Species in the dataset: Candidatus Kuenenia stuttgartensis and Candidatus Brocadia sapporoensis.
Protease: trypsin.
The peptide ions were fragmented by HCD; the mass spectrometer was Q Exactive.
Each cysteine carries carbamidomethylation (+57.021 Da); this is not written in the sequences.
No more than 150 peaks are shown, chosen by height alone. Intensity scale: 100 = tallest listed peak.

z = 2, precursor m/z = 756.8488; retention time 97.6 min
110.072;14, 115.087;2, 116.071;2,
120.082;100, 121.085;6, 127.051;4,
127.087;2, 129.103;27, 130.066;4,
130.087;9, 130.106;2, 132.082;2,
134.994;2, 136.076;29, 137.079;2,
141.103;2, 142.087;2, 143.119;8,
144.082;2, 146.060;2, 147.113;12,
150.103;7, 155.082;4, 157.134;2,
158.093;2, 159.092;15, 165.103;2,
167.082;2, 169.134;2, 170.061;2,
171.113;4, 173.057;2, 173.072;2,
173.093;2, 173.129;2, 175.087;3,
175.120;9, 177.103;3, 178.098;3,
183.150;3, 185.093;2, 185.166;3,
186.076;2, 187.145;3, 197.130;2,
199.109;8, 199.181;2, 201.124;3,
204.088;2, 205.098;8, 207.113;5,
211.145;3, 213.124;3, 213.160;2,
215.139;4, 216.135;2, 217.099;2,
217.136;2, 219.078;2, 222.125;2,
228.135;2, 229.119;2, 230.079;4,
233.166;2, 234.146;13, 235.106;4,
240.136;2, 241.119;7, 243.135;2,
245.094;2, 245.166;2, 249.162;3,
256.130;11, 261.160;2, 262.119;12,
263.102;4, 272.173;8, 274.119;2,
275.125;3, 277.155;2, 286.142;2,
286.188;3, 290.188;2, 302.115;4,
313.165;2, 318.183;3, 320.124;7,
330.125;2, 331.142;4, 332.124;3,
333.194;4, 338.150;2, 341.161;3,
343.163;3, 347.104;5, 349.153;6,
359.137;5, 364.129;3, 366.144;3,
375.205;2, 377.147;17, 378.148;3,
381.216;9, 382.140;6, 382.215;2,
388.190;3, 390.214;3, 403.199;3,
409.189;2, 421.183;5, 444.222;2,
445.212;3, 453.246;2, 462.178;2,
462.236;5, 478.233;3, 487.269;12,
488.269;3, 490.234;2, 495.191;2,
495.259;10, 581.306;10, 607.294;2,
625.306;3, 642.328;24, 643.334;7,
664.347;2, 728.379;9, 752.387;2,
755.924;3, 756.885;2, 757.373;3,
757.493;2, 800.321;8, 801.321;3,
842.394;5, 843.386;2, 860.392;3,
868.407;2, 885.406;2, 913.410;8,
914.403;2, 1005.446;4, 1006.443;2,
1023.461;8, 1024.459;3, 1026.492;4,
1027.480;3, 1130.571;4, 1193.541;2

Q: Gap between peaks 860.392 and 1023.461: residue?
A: Observed 163.069, residue mass 163.063, matched to tyrosine (Y).

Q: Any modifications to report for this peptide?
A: Yes, it is modified: dioxidation on W7.

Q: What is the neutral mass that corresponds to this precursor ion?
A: 1511.683 Da, found by subtracting 1.00728 from the m/z and multiplying the difference by 2.

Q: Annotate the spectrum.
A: immonium F at 120.082, immonium Y at 136.076, y1-H2O at 129.103, y5 at 642.328, b4 at 377.147, immonium W at 159.092, y2 at 234.146, internal FN at 262.119, y1 at 147.113, y4 at 495.259, y3 at 381.216, y1-NH3 at 130.087, y7 at 1023.461, internal FG at 205.098, internal GI-CO at 143.119, b3 at 320.124, y5 iso1 at 643.334, immonium F iso1 at 121.085, a4 at 349.153, internal YW[+31.9898] at 382.140, a5 at 462.236, b4-H2O at 359.137, y6-H2O at 842.394, internal GI at 171.113, internal DF at 263.102, b3-H2O at 302.115, y7-H2O at 1005.446, internal IY-CO at 249.162, y7 iso1 at 1024.459, b4 iso1 at 378.148, internal FGI at 318.183, y4-NH3 at 478.233, y5-NH3 at 625.306, y6 at 860.392, internal W[+31.9898]F at 366.144, internal FG-CO at 177.103, y2-H2O at 216.135, b2 at 173.057, immonium Y iso1 at 137.079, b5 at 490.234, internal FNF at 409.189, y7-H2O iso1 at 1006.443, internal W[+31.9898]F-CO at 338.150, y1-H2O iso1 at 130.106, y3 iso1 at 382.215, internal IY at 277.155

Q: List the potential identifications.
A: GDFGIYW[+31.9898]FNFSK
Confidence: 90%

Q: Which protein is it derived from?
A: Hydrazine synthase subunit alpha (kuste2861, Q1Q0T2, Kuenenia stuttgartiensis), residues 383 to 394.

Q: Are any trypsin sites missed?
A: None were missed.